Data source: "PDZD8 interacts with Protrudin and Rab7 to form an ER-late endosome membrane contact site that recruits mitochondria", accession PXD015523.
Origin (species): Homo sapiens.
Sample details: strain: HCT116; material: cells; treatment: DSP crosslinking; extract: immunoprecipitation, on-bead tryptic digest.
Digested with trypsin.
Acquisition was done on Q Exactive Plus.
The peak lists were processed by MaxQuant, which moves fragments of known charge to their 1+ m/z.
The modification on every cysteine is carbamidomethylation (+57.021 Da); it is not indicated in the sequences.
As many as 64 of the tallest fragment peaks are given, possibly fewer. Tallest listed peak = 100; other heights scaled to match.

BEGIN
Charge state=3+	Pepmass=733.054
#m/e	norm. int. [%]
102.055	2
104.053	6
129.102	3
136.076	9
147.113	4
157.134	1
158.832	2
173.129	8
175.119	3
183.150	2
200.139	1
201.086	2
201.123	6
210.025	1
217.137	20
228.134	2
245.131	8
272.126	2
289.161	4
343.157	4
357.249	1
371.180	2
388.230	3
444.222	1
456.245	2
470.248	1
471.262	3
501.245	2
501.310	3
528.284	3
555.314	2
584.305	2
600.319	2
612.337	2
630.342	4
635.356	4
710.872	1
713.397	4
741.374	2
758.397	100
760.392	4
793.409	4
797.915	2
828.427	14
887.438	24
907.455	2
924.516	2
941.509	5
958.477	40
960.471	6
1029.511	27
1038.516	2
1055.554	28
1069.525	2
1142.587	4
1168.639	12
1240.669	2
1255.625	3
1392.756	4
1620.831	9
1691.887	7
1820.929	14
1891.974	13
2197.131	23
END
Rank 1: AIADQLTLMANGMPLPGGGTLR
Match probability: 60%
Precursor neutral mass: 2196.140 Da
What each peak is: 104.053 = imm. M, 157.134 = a2, 175.119 = y1, 528.284 = y11²⁺, 612.337 = b6, 713.397 = b7, 793.409 = y16²⁺, 1055.554 = y11, 1142.587 = b11, 1240.669 = y13, 1620.831 = b16-NH3, 1891.974 = b20-H2O